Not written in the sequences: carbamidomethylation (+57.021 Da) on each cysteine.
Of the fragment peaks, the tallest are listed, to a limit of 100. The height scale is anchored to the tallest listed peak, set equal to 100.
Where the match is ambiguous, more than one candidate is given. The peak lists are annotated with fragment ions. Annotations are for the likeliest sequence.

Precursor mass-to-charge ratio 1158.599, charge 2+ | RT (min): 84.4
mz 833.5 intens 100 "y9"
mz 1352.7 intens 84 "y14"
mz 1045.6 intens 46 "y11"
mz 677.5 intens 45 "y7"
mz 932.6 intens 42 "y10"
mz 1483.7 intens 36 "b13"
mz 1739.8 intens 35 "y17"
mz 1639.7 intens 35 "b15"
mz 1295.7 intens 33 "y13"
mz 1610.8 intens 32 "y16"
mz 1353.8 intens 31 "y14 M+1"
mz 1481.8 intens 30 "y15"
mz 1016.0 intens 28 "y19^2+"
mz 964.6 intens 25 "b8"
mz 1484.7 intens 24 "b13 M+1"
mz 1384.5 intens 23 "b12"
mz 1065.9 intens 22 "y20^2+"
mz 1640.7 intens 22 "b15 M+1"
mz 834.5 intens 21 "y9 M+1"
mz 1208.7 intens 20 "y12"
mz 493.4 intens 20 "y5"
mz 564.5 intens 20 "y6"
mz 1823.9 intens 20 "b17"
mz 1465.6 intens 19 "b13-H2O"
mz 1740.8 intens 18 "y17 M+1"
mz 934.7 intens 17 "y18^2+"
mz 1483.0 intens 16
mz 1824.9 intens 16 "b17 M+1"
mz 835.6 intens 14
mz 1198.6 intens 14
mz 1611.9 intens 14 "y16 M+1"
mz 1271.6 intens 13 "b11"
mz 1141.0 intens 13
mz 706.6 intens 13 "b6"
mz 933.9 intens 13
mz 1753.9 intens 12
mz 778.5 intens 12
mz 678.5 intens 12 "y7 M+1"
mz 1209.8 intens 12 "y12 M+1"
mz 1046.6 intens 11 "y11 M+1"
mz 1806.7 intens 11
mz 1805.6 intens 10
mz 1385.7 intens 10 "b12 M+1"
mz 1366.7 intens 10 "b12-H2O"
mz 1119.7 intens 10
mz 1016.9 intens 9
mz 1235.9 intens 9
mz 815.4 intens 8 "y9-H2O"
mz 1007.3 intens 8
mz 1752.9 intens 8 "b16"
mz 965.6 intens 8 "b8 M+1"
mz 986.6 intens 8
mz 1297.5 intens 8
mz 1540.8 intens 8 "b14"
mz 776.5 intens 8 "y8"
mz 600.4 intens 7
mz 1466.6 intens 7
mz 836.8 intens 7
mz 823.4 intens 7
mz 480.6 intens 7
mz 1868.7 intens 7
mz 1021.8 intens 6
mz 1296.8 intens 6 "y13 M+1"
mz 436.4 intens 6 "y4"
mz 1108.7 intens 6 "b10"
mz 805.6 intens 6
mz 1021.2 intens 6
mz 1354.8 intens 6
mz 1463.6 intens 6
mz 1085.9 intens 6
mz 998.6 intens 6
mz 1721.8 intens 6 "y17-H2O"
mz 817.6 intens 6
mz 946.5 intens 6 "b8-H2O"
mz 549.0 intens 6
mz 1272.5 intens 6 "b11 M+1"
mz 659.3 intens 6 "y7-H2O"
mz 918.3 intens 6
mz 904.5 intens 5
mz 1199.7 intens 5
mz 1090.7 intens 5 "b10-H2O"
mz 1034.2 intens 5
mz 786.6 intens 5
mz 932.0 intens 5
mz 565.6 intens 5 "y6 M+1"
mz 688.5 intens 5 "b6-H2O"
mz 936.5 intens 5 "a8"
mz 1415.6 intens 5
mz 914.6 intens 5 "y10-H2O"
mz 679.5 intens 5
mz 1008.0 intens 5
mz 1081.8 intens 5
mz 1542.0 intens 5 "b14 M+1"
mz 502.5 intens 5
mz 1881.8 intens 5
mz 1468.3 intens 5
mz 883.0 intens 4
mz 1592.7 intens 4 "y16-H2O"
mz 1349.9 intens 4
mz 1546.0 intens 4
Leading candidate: SVVYKEEEGSYLVGVLAGMASK
How sure: secure, 99%
Other possibilities: none
Modifications: none
Calculated mass: 2315.1719 Da
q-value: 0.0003
Order taken from the database: S1-V2, M19-K22

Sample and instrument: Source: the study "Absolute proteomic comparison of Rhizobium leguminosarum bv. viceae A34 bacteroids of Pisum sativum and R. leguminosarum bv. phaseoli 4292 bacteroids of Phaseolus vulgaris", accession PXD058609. The sample: material: root nodule bacteroids. Digestion of the proteins employed trypsin. Peptides were fragmented with CID and the spectra were recorded on LTQ Orbitrap. The fragment scans are low resolution (about ±0.5 m/z).